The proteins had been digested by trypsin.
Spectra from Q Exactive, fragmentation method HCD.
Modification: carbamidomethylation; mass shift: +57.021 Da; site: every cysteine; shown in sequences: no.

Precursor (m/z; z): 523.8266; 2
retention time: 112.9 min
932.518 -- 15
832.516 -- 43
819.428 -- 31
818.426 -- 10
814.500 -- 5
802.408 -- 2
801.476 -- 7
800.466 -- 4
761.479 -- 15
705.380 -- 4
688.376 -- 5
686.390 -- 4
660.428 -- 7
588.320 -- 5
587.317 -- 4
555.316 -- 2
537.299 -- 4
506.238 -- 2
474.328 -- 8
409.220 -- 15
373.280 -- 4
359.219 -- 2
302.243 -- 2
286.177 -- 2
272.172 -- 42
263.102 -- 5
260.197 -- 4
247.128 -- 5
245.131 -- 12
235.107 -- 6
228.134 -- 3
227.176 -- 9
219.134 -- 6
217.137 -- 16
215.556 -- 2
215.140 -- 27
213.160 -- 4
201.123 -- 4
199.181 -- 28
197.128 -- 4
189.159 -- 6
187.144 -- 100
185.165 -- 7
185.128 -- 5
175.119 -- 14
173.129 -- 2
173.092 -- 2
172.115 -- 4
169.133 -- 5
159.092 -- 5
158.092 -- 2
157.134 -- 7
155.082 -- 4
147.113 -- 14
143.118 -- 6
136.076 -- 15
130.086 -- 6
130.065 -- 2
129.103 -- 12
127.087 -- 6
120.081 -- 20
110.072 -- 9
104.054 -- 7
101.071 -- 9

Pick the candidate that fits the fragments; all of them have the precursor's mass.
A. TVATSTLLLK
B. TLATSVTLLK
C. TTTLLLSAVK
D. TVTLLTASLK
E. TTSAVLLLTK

(B)

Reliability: 99%
Annotated peaks:
187.144,a2
832.516,y8
215.140,b2
761.479,y7
147.113,y1
129.103,y1-H2O
474.328,y4
660.428,y6
130.086,y1-NH3
814.500,y8-H2O
260.197,y2
373.280,y3
197.128,b2-H2O
286.177,b3
555.316,b6-H2O